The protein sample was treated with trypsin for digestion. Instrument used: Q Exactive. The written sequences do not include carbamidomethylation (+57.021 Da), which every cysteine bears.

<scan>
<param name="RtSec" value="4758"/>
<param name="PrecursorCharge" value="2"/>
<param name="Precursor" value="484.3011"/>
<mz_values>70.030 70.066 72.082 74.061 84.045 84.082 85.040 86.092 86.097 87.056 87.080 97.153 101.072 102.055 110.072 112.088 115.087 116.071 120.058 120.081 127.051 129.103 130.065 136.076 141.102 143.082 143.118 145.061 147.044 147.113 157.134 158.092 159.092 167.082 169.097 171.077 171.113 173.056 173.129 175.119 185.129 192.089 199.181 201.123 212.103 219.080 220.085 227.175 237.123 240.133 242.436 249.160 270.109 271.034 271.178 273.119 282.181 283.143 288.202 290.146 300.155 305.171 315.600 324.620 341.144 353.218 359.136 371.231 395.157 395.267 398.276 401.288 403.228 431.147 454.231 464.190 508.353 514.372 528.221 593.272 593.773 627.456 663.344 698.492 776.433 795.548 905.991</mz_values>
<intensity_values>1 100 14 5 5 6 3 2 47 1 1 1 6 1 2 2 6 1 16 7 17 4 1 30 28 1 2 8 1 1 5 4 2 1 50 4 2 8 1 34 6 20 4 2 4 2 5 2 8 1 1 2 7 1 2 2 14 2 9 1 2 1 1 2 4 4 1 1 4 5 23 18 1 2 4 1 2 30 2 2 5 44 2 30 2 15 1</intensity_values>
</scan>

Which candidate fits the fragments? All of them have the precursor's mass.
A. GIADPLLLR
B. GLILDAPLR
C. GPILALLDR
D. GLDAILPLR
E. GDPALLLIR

Answer: E

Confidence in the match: 0.99
Interpreted peaks:
70.066: imm(P)
86.097: imm(L/I)
112.088: imm(R-NH3)
141.102: int PA-CO
145.061: a(2)
157.134: int AL-CO
158.092: y(1)-NH3
169.097: int PA
173.056: b(2)
175.119: y(1)
185.129: int AL
199.181: int LL-CO
227.175: int LL
270.109: b(3)
271.178: y(2)-NH3
282.181: int PAL
288.202: y(2)
341.144: b(4)
395.267: int PALL
398.276: y(7)²⁺
401.288: y(3)
454.231: b(5)
508.353: int PALLL
514.372: y(4)
627.456: y(5)
698.492: y(6)
795.548: y(7)